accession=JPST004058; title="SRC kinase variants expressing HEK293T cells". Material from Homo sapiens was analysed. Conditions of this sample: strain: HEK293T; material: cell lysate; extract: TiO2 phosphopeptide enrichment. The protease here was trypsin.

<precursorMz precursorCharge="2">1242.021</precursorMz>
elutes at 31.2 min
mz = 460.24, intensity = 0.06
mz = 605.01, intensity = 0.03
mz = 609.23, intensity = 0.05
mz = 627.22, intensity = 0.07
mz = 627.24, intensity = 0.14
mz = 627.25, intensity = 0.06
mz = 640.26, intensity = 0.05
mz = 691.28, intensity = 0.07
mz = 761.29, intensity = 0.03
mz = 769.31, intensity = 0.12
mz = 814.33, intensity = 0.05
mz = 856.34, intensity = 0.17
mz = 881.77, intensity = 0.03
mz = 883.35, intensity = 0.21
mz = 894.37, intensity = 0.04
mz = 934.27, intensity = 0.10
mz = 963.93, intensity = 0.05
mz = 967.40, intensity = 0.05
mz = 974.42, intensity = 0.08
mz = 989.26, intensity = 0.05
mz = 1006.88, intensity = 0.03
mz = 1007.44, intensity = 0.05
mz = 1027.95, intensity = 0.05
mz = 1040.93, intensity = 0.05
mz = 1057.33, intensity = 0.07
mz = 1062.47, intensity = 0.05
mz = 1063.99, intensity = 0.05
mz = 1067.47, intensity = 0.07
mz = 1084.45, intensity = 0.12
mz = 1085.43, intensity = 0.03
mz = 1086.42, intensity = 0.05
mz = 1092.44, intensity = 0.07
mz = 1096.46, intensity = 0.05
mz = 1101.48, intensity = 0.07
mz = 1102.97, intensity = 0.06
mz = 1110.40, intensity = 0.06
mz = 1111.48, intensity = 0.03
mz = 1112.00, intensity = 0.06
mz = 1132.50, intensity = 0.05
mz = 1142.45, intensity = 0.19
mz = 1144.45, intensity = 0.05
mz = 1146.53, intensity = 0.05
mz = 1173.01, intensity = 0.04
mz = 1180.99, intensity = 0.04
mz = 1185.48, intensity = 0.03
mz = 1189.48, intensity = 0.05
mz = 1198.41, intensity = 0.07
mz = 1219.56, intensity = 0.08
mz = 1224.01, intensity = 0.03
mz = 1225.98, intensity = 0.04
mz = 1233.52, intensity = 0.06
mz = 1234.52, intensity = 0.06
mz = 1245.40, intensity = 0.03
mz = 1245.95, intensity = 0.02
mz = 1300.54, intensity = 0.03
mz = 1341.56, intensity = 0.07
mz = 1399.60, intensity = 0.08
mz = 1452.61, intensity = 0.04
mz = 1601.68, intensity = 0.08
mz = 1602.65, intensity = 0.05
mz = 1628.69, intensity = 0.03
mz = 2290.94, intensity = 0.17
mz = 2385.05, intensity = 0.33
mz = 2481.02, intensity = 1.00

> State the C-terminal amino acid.
Serine (S).

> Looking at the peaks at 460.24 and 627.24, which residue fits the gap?
Measured gap 167.00 versus residue mass 167.00: a match to serine (S) with phosphorylation.

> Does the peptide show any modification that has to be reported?
Yes, modified as follows: cyclisation to pyroglutamate on the N-terminus, carbamidomethylation on C14 and phosphorylation on S18.

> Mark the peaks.
883.35 y8, 1142.45 y10, 856.34 b8, 2290.94 b21, 627.24 y6, 769.31 b7, 1084.45 b10, 1399.60 y13, 1341.56 b13, 460.24 y5, 609.23 y6-18, 1189.48 b22^2, 640.26 b6, 1180.99 b22-17^2, 1185.48 b11

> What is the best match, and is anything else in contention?
[-17.0265]-QGADREESPMTGVC[+57.0215]VQQS[+79.9663]PVASS (prob. 98%)

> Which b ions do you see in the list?
b6, b7, b8, b10, b11, b13, b21 and b22.